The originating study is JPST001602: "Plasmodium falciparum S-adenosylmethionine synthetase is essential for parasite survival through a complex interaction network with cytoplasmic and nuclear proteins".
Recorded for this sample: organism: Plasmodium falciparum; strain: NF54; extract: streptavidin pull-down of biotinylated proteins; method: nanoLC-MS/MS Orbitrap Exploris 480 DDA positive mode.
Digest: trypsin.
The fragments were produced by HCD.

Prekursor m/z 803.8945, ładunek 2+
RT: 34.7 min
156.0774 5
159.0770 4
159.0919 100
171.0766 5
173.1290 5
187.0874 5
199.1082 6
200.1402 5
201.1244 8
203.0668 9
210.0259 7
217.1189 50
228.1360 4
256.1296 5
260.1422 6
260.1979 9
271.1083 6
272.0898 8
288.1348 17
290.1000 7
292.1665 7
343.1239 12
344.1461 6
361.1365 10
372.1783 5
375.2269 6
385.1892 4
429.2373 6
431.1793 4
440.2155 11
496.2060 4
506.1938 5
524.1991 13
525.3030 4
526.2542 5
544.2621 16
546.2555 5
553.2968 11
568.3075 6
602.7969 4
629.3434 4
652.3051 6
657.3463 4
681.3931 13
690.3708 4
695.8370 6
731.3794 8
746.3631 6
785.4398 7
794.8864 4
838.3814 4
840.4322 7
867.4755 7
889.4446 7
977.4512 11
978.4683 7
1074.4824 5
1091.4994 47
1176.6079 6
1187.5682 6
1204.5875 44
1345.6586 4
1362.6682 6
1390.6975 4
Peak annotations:
y2 +TP	217.12
b2 +SD	203.07
b3 +S	290.10
b4 +A	361.14
b5 +Y	524.20
b9	977.45
b10 +N	1091.50
b10 2+	546.26
b11 +I	1204.59
b11 2+	602.80
b12 2+ +W	695.84
b13 2+ +T	746.36
y2-H2O	199.11
y3-H2O	385.19
y7-H2O	840.43
b3-H2O	272.09
b4-H2O	343.12
b5-H2O	506.19
b10-NH3	1074.48
b11-NH3	1187.57
a5	496.21
precursor-H2O 2+	794.89
int SA	159.08
int LN-CO	200.14
int LN	228.14
int WT-CO	260.14
int WT	288.13
int YK	292.17
int PDLN	440.22
int PDLNI	553.30
imm W	159.09
Proposed sequence: SDSAYKPDLNIWTP, 0.99
Formula: C73H107N17O24
Monoisotopic mass: 1605.7675 Da
Precursor mass error: +4.3 ppm
Explained intensity: 69%
Backbone bonds with an ion: 9 of 13